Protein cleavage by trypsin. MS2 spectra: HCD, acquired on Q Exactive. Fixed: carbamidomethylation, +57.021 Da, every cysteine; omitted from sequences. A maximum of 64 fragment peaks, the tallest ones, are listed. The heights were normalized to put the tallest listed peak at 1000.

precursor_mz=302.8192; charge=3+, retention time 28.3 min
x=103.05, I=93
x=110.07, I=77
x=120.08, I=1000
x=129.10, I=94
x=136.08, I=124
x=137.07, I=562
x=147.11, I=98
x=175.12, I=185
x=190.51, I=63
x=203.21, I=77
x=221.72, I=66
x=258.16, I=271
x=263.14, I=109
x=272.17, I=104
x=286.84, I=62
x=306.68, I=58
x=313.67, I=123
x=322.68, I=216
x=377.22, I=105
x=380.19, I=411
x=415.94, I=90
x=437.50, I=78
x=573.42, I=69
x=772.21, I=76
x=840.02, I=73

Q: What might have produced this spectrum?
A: FDESRPR (prob. 0.99)

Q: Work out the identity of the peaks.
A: 120.08: imm. F, 175.12: y1, 258.16: y4++, 272.17: y2, 313.67: y5-H2O++, 322.68: y5++, 380.19: y6++

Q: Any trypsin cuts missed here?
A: There are none.

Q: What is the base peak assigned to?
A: The ion observed at m/z 120.08 is imm. F. It represents the immonium ion of phenylalanine.

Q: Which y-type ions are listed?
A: y1, y2, y4, y5 and y6.

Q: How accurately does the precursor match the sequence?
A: Theory gives m/z 302.8191; the error is then +0.3 ppm.